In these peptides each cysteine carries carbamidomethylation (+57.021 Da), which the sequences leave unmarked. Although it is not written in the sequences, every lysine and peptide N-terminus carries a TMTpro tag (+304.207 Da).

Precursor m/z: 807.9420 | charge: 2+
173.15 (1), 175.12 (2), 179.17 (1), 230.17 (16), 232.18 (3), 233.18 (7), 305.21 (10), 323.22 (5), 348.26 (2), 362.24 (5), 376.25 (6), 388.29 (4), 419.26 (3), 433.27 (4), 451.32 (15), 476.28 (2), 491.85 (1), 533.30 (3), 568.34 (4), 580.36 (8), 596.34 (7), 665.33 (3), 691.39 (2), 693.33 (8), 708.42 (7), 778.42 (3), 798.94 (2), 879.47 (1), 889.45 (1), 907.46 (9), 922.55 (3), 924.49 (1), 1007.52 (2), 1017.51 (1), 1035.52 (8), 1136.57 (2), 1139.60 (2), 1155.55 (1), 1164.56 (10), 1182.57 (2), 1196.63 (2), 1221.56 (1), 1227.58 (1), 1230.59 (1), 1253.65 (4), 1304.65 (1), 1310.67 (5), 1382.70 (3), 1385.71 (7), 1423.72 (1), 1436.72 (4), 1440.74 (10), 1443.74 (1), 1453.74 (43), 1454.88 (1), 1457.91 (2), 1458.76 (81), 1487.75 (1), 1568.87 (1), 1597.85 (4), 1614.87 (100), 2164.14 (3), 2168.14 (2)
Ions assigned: 451.32 = y1, 580.36 = y2, 708.42 = y3, 922.55 = y5, 1139.60 = y7, 1196.63 = y8, 1253.65 = y9, 362.24 = b1, 419.26 = b2, 476.28 = b3, 533.30 = b4, 693.33 = b5, 907.46 = b7, 1035.52 = b8, 1164.56 = b9, 691.39 = y3-NH3, 889.45 = b7-H2O, 1017.51 = b8-H2O, 665.33 = a5, 879.47 = a7, 1007.52 = a8, 1136.57 = a9, 798.94 = p-H2O²⁺, 1614.87 = p, 305.21 = cleaved tag
Possible sequences:
#1 GGGGCLTQEK - 0.99
Formula: C55[13C]14H117N15[15N]4O22S
Theoretical neutral mass: 1613.8692 Da
Precursor mass error: +0.1 ppm
Intensity explained: 46%
Bonds covered: 8 of 9
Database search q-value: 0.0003
Source protein: Ribose-5-phosphate isomerase (RPIA, A0A9F5MS44)
Location: 132-141
Organism: Python bivittatus
Observed mass: 1613.869 Da

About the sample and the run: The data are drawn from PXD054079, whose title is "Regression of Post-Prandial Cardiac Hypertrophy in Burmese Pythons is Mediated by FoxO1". The sample originates from Python bivittatus. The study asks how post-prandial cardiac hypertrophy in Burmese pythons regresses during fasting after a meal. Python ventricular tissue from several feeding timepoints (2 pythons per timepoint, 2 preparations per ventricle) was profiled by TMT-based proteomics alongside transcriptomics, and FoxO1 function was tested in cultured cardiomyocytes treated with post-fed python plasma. Sample details: material: heart ventricle tissue; mixed: pooled feeding timepoints (TMT multiplex). The protease here was trypsin. Data acquired on Q Exactive HF-X. Fragment m/z values are singly charged equivalents where a charge could be assigned, and as recorded otherwise.